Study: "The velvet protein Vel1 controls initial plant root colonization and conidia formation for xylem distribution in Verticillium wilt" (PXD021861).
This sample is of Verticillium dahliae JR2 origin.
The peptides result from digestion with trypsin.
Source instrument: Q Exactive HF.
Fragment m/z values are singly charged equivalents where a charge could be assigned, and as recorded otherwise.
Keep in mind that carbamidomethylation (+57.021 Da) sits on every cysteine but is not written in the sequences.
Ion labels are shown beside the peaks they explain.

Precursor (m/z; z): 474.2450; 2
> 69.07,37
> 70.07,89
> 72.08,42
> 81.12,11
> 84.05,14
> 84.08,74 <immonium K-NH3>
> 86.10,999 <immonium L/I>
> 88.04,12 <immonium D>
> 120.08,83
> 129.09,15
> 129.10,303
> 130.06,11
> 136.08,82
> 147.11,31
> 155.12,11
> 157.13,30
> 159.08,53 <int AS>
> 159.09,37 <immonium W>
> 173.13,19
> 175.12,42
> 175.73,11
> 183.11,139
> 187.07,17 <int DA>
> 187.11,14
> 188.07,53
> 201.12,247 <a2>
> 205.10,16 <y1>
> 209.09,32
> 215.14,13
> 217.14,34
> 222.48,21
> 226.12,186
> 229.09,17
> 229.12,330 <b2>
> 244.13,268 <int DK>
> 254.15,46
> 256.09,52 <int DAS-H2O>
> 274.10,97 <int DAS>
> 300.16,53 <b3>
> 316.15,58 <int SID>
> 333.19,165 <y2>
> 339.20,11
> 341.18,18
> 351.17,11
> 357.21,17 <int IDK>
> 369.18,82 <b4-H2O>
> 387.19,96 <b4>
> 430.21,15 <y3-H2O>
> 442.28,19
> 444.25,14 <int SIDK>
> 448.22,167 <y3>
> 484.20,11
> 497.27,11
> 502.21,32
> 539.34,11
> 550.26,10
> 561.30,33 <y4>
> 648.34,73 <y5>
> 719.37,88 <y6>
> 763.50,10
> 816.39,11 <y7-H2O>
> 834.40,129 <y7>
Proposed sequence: IDASIDKW
Certainty: 99%
Molecular formula: C43H66N10O14
Calculated mass: 946.4760 Da
Precursor error: -0.6 ppm
Intensity explained: 68%
Backbone bonds with an ion: 7 of 7
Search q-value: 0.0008
Species: Verticillium dahliae
Peptide ends: one end was not made by the enzyme